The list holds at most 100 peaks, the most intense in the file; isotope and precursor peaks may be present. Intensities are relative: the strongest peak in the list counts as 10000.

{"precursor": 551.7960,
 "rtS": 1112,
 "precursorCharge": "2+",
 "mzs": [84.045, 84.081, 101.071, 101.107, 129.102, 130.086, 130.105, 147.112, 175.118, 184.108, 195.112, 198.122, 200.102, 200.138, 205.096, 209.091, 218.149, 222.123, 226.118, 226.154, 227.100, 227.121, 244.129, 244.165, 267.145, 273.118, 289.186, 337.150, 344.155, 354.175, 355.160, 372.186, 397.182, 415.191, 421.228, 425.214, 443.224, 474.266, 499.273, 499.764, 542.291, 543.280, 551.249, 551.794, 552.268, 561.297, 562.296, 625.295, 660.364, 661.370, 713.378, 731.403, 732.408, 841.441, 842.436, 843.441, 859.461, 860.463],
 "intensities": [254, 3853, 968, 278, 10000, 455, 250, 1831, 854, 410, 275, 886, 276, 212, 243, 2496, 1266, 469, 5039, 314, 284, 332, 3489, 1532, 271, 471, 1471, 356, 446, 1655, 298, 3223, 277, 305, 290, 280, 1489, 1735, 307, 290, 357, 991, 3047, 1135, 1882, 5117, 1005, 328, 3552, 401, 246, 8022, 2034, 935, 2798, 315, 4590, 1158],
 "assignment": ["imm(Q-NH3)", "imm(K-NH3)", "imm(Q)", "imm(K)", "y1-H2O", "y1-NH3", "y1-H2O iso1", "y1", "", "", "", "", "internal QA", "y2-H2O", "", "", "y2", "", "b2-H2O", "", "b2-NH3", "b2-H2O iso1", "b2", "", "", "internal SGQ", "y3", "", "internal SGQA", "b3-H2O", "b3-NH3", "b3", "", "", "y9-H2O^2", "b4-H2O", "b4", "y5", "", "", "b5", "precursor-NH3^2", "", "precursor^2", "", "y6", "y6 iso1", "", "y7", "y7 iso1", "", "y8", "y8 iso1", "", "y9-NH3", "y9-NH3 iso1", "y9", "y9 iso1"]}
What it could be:
- DKQAVSGQAAK, probability 99%
Calculated mass: 1101.5778 Da
Precursor mass error: -0.4 ppm
Share of listed intensity explained: 82%
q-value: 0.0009
Protein match: Microtubule associated protein 6 (MAP6, A0A5F8AFI8)
Location: 400-410
Precursor neutral mass: 1101.577 Da
Stretches of unproven order: D1-K2, G7-Q8

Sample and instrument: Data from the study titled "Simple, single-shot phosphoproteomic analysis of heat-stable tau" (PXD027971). The study covers Macaca mulatta and Rattus norvegicus. Sample conditions: material: dorsolateral prefrontal cortex; time: 25.3 years of age; age group: aged; extract: heat-stable fraction, total lysate (unenriched). Digest: trypsin. Instrument | Q Exactive.